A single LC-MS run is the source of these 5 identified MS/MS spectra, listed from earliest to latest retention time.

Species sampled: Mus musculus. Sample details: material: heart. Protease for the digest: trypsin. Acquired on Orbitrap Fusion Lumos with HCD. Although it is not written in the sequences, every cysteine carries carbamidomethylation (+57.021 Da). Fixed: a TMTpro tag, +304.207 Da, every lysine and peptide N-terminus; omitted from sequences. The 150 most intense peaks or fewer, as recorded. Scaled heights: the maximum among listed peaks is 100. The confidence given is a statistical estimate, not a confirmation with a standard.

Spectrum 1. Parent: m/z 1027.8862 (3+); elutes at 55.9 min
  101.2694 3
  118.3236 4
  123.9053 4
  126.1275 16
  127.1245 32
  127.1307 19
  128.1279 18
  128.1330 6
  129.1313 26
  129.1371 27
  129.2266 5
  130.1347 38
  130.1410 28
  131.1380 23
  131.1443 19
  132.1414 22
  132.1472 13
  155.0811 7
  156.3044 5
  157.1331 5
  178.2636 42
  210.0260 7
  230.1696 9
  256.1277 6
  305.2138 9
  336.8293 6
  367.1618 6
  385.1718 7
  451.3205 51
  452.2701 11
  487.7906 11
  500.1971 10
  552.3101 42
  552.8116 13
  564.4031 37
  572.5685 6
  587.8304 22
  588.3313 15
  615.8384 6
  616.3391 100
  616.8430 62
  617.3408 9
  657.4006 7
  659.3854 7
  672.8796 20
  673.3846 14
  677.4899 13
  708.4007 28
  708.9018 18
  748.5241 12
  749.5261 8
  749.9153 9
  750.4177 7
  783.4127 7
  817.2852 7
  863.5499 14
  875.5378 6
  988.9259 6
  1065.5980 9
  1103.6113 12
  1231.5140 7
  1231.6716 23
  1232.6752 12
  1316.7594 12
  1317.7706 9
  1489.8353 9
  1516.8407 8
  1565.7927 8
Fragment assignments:
- y1, 451.3205
- y2, 564.4031
- y3, 677.4899
- y4, 748.5241
- y5, 863.5499
- b7++, 452.2701
- b8++, 487.7906
- b9, 1103.6113
- b9++, 552.3101
- b10++, 587.8304
- b11, 1231.6716
- b11++, 616.3391
- b12++, 672.8796
- b13++, 708.4007
- b14, 1516.8407
- b4-NH3, 657.4006
- b14-H2O++, 749.9153
- internal PG, 155.0811
- internal TPG, 256.1277
- internal PGTE, 385.1718
- internal PGTED, 500.1971
- tag ion, 305.2138
- tag reporter, 126.1275
- tag reporter, 127.1245
- tag reporter, 127.1307
- tag reporter, 128.1279
- tag reporter, 128.1330
- tag reporter, 129.1313
- tag reporter, 129.1371
- tag reporter, 130.1347
- tag reporter, 130.1410
- tag reporter, 131.1380
- tag reporter, 131.1443
- tag reporter, 132.1414
- tag reporter, 132.1472
- b9++ isotope, 552.8116
- b10++ isotope, 588.3313
- b11++ isotope, 616.8430
- b11++ 2nd isotope, 617.3408
- b12++ isotope, 673.3846
- b13++ isotope, 708.9018
- y4 isotope, 749.5261
- b14-H2O++ isotope, 750.4177
- b11 isotope, 1232.6752
Best hit: RAAAASAAEAGIATPGTEDSDDALLK as its M+1 isotope (high, 99%)
Elemental formula: C118[13C]14H220N32[15N]4O47; Calculated mass: 3079.6283 Da; Intensity explained: 82%; Backbone bonds with an ion: 13 of 25; Precursor neutral mass: 3080.637 Da (M+1 peak)

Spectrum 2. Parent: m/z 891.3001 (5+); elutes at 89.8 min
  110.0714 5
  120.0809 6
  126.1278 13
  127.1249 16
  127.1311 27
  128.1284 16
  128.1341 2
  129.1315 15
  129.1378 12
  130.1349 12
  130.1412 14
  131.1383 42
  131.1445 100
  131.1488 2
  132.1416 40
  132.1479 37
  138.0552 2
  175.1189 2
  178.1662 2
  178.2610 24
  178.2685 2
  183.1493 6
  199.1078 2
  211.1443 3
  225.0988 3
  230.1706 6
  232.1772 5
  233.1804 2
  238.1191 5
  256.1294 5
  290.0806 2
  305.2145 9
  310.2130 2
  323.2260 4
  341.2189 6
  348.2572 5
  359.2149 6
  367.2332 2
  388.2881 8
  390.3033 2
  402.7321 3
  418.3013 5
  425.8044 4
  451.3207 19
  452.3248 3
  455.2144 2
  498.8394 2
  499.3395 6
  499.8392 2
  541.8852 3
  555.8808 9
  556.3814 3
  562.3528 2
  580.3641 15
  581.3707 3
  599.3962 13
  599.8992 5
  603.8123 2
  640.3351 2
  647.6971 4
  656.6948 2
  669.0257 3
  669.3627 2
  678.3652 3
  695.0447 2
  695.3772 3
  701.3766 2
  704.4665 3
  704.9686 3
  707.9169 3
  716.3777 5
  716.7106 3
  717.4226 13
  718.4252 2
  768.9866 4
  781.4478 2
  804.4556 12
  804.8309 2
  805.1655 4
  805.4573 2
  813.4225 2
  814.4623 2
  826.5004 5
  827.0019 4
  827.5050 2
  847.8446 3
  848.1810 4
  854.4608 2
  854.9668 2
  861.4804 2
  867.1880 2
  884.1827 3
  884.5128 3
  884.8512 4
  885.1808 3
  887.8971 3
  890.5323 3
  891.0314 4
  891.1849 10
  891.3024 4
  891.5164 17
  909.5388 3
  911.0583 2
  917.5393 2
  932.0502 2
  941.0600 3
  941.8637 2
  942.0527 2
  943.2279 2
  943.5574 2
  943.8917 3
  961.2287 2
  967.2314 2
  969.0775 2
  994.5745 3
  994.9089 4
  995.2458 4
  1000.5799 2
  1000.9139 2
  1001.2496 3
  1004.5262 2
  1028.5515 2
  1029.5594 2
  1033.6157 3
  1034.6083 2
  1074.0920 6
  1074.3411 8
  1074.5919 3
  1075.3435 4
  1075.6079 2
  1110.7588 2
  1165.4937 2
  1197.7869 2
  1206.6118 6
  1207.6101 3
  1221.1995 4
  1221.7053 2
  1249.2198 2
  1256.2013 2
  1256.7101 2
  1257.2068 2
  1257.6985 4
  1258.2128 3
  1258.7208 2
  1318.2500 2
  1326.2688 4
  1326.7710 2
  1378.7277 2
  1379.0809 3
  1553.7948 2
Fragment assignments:
- y1, 451.3207
- y2, 580.3641
- y3, 717.4226
- y3++, 359.2149
- y4, 804.4556
- y4++, 402.7321
- y5, 917.5393
- y7, 1206.6118
- y7++, 603.8123
- y10, 1553.7948
- b1, 418.3013
- b2++, 425.8044
- b3++, 499.3395
- b4, 1110.7588
- b4++, 555.8808
- b5, 1197.7869
- b5++, 599.3962
- b7++, 704.4665
- b8++, 768.9866
- b9++, 826.5004
- b11++, 941.0600
- b13+++, 804.8309
- b14+++, 847.8446
- b16+++, 909.5388
- b17+++, 943.2279
- b19+++, 1000.5799
- y2-H2O, 562.3528
- b11-H2O++, 932.0502
- a1, 390.3033
- internal PL-CO, 183.1493
- internal PL, 211.1443
- internal SH, 225.0988
- internal CE, 290.0806
- internal PLED, 455.2144
- immonium H, 110.0714
- immonium F, 120.0809
- tag ion, 305.2145
- tag reporter, 126.1278
- tag reporter, 127.1249
- tag reporter, 127.1311
- tag reporter, 128.1284
- tag reporter, 128.1341
- tag reporter, 129.1315
- tag reporter, 129.1378
- tag reporter, 130.1349
- tag reporter, 130.1412
- tag reporter, 131.1383
- tag reporter, 131.1445
- tag reporter, 131.1488
- tag reporter, 132.1416
- tag reporter, 132.1479
- y1 isotope, 452.3248
- b3++ isotope, 499.8392
- b4++ isotope, 556.3814
- y2 isotope, 581.3707
- b5++ isotope, 599.8992
- b7++ isotope, 704.9686
- y3 isotope, 718.4252
- b13+++ isotope, 805.1655
- y4 isotope, 805.4573
- b9++ isotope, 827.0019
- b9++ 2nd isotope, 827.5050
- b14+++ isotope, 848.1810
- b17+++ isotope, 943.5574
- b17+++ 2nd isotope, 943.8917
- b19+++ isotope, 1000.9139
- b19+++ 2nd isotope, 1001.2496
- y7 isotope, 1207.6101
Best hit: LKFISPLEDQTVKEGQTATFVCELSHEK as its M+1 isotope (fairly high, 95%)
Elemental formula: C175[13C]28H328N40[15N]8O59S; Calculated mass: 4450.4564 Da; Intensity explained: 67%; Backbone bonds with an ion: 21 of 27; Precursor neutral mass: 4451.464 Da (M+1 peak)

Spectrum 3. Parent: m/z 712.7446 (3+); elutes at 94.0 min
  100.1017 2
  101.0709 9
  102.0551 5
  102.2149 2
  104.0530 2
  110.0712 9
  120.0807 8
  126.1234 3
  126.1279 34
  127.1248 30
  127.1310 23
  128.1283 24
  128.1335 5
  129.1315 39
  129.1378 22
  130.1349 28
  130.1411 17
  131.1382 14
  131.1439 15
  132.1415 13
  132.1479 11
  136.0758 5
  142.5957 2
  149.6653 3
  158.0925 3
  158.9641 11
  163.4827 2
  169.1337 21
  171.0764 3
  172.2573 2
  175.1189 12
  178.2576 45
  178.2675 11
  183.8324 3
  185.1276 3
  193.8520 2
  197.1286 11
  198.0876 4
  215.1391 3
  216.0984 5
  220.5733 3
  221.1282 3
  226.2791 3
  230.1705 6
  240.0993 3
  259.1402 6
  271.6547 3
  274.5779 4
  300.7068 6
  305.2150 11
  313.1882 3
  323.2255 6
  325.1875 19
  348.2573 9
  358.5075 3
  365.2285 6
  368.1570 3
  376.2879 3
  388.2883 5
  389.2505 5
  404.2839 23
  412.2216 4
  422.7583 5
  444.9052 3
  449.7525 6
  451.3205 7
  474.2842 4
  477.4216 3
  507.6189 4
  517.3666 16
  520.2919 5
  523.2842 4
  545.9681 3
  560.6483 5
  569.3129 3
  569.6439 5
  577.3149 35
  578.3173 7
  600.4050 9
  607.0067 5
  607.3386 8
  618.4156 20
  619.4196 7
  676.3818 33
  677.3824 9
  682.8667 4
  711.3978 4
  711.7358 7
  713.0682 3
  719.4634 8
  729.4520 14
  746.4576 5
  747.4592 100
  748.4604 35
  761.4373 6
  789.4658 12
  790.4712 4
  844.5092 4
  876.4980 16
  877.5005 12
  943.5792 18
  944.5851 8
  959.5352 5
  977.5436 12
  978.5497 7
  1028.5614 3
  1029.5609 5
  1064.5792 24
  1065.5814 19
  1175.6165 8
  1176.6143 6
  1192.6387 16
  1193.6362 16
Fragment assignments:
- y1, 175.1189
- y3, 389.2505
- y4, 520.2919
- y5, 577.3149
- y6, 676.3818
- y7, 789.4658
- y8, 876.4980
- y9, 977.5436
- y10, 1064.5792
- y11, 1192.6387
- b1, 404.2839
- b2, 517.3666
- b3, 618.4156
- b4, 747.4592
- b5, 844.5092
- b6, 943.5792
- y1-NH3, 158.0925
- y2-NH3, 259.1402
- y9-H2O, 959.5352
- y11-NH3, 1175.6165
- b3-H2O, 600.4050
- b4-H2O, 729.4520
- a1, 376.2879
- a4, 719.4634
- internal PV-CO, 169.1337
- internal PV, 197.1286
- internal QS-H2O, 198.0876
- internal LT, 215.1391
- internal QS, 216.0984
- internal PVQ, 325.1875
- internal PVQS, 412.2216
- immonium Q, 101.0709
- immonium E, 102.0551
- immonium M, 104.0530
- tag ion, 305.2150
- tag reporter, 126.1234
- tag reporter, 126.1279
- tag reporter, 127.1248
- tag reporter, 127.1310
- tag reporter, 128.1283
- tag reporter, 128.1335
- tag reporter, 129.1315
- tag reporter, 129.1378
- tag reporter, 130.1349
- tag reporter, 130.1411
- tag reporter, 131.1382
- tag reporter, 131.1439
- tag reporter, 132.1415
- tag reporter, 132.1479
- y5 isotope, 578.3173
- b3 isotope, 619.4196
- y6 isotope, 677.3824
- b4 isotope, 748.4604
- y7 isotope, 790.4712
- y8 isotope, 877.5005
- b6 isotope, 944.5851
- y9 isotope, 978.5497
- y10 isotope, 1065.5814
- y11-NH3 isotope, 1176.6143
- y11 isotope, 1193.6362
Best hit: VLTEPVQSTSLVGMLTR as its M+1 isotope (high, 99%)
Elemental formula: C87[13C]7H164N22[15N]2O29S; Calculated mass: 2134.1992 Da; Intensity explained: 76%; Backbone bonds with an ion: 15 of 16; Precursor neutral mass: 2135.212 Da (M+1 peak)

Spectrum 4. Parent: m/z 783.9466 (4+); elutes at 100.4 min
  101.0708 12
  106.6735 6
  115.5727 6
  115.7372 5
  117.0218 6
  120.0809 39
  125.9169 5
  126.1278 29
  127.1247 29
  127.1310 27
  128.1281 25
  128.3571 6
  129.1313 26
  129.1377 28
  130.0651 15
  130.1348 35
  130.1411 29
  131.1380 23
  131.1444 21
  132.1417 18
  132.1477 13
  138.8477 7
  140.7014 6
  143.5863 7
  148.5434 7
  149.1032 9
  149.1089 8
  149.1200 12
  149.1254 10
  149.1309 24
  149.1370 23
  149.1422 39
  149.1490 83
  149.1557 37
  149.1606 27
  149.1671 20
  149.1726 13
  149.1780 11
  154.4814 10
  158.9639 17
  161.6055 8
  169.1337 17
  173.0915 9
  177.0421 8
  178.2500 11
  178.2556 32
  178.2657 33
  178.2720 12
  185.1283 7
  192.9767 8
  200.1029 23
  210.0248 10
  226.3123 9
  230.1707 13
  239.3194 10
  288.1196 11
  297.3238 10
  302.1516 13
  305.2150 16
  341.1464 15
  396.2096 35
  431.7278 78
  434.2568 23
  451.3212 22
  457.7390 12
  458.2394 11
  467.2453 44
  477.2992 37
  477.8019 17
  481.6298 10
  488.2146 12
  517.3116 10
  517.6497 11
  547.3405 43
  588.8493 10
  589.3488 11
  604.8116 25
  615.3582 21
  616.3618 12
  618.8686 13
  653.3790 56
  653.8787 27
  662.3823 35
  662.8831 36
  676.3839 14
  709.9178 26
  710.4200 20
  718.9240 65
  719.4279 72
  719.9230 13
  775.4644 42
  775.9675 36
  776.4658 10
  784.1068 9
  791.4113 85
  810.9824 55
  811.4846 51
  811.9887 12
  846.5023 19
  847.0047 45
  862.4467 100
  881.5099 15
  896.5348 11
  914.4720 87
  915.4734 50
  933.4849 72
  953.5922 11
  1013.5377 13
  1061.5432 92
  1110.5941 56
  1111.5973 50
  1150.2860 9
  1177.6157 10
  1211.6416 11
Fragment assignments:
- y5, 615.3582
- y8, 914.4720
- y8++, 457.7390
- y9, 1013.5377
- y10, 1110.5941
- y11, 1211.6416
- y15++, 791.4113
- b3, 953.5922
- b3++, 477.2992
- b5++, 618.8686
- b6++, 662.3823
- b7++, 718.9240
- b8++, 775.4644
- b9++, 810.9824
- b10++, 846.5023
- b4-NH3++, 517.3116
- b6-H2O++, 653.3790
- b7-H2O++, 709.9178
- immonium Q, 101.0708
- tag ion, 305.2150
- tag reporter, 126.1278
- tag reporter, 127.1247
- tag reporter, 127.1310
- tag reporter, 128.1281
- tag reporter, 129.1313
- tag reporter, 129.1377
- tag reporter, 130.1348
- tag reporter, 130.1411
- tag reporter, 131.1380
- tag reporter, 131.1444
- tag reporter, 132.1417
- tag reporter, 132.1477
- y8++ isotope, 458.2394
- b3++ isotope, 477.8019
- y5 isotope, 616.3618
- b6-H2O++ isotope, 653.8787
- b6++ isotope, 662.8831
- b7-H2O++ isotope, 710.4200
- b7++ isotope, 719.4279
- b7++ 2nd isotope, 719.9230
- b8++ isotope, 775.9675
- b8++ 2nd isotope, 776.4658
- b9++ isotope, 811.4846
- b9++ 2nd isotope, 811.9887
- b10++ isotope, 847.0047
- y8 isotope, 915.4734
- y10 isotope, 1111.5973
Best hit: KTDPWSLLAAVETPVPSDLQAQR as its M+2 isotope (high, 99%)
Elemental formula: C128[13C]14H230N32[15N]4O42; Calculated mass: 3129.7319 Da; Intensity explained: 51%; Backbone bonds with an ion: 12 of 22; Precursor neutral mass: 3131.757 Da (M+2 peak)

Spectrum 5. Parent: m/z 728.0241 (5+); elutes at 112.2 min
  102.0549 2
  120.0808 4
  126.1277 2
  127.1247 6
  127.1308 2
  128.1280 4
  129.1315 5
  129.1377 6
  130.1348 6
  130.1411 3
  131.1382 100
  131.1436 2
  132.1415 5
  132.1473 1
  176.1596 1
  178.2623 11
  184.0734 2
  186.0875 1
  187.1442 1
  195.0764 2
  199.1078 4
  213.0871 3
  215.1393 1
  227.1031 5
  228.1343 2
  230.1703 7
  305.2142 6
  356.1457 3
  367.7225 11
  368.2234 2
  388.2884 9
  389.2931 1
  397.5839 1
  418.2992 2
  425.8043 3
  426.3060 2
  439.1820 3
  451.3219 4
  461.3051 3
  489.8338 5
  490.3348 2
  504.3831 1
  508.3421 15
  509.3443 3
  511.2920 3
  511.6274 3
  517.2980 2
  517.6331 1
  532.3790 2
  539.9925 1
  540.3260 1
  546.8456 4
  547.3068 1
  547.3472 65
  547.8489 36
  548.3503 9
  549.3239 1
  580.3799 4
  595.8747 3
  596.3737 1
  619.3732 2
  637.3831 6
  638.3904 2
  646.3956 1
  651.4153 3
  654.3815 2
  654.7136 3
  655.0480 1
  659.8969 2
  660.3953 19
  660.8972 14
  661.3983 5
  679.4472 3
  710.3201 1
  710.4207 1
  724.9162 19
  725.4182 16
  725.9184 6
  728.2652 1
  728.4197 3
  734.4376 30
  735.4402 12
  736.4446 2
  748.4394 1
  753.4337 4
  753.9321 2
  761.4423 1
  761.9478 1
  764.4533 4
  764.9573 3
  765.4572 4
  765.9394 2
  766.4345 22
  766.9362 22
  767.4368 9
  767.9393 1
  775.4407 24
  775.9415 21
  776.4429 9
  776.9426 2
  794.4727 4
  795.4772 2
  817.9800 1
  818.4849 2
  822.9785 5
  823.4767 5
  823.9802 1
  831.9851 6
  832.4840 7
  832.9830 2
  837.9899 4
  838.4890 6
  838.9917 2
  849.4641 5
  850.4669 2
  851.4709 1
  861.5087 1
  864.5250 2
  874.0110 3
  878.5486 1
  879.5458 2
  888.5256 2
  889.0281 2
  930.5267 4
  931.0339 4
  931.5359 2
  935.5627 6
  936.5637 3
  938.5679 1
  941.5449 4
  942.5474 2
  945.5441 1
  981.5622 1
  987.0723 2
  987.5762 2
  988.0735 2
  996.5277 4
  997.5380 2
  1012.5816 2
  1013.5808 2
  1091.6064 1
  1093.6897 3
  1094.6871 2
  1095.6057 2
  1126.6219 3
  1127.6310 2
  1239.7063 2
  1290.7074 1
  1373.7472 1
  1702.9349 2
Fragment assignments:
- y1, 451.3219
- y2, 508.3421
- y3, 637.3831
- y4, 734.4376
- y4++, 367.7225
- y5, 849.4641
- y6, 996.5277
- y7, 1095.6057
- y8++, 764.4533
- y9++, 837.9899
- y11++, 930.5267
- y12++, 987.0723
- b1, 418.2992
- b2++, 425.8043
- b4++, 489.8338
- b5, 1093.6897
- b5++, 547.3472
- b6++, 595.8747
- b7++, 660.3953
- b8++, 724.9162
- b9++, 775.4407
- b10++, 831.9851
- b11++, 888.5256
- b12++, 945.5441
- y2-H2O, 490.3348
- y3-H2O, 619.3732
- b9-H2O++, 766.4345
- b10-H2O++, 822.9785
- internal NA, 186.0875
- internal TI-CO, 187.1442
- internal PE-CO, 199.1078
- internal DP, 213.0871
- internal TI, 215.1393
- internal PE, 227.1031
- internal LN, 228.1343
- internal PEE, 356.1457
- internal KV-CO, 504.3831
- internal KV, 532.3790
- internal FK, 580.3799
- internal AFK, 651.4153
- internal FKV, 679.4472
- internal NAFK, 765.4572
- internal KVFD, 794.4727
- immonium E, 102.0549
- immonium F, 120.0808
- tag ion, 305.2142
- tag reporter, 126.1277
- tag reporter, 127.1247
- tag reporter, 127.1308
- tag reporter, 128.1280
- tag reporter, 129.1315
- tag reporter, 129.1377
- tag reporter, 130.1348
- tag reporter, 130.1411
- tag reporter, 131.1382
- tag reporter, 131.1436
- tag reporter, 132.1415
- tag reporter, 132.1473
- y4++ isotope, 368.2234
- b2++ isotope, 426.3060
- y2 isotope, 509.3443
- b5++ isotope, 547.8489
- b5++ 2nd isotope, 548.3503
- b6++ isotope, 596.3737
- y3 isotope, 638.3904
- b7++ isotope, 660.8972
- b7++ 2nd isotope, 661.3983
- b8++ isotope, 725.4182
- b8++ 2nd isotope, 725.9184
- y4 isotope, 735.4402
- y4 2nd isotope, 736.4446
- y8++ isotope, 764.9573
- b9-H2O++ isotope, 766.9362
- b9-H2O++ 2nd isotope, 767.4368
- b9-H2O++ 3rd isotope, 767.9393
- b9++ isotope, 775.9415
- b9++ 2nd isotope, 776.4429
- b9++ 3rd isotope, 776.9426
- internal KVFD isotope, 795.4772
- b10-H2O++ isotope, 823.4767
- b10-H2O++ 2nd isotope, 823.9802
- b10++ isotope, 832.4840
- b10++ 2nd isotope, 832.9830
- y9++ isotope, 838.4890
- y9++ 2nd isotope, 838.9917
- y5 isotope, 850.4669
- y5 2nd isotope, 851.4709
- b11++ isotope, 889.0281
- y11++ isotope, 931.0339
- y11++ 2nd isotope, 931.5359
- y12++ isotope, 987.5762
- y12++ 2nd isotope, 988.0735
- y6 isotope, 997.5380
- b5 isotope, 1094.6871
Best hit: LKGADPEETILNAFKVFDPEGK as its M+1 isotope (high, 99%)
Elemental formula: C142[13C]28H272N30[15N]8O47; Calculated mass: 3634.0764 Da; Intensity explained: 84%; Backbone bonds with an ion: 20 of 21; Precursor neutral mass: 3635.084 Da (M+1 peak)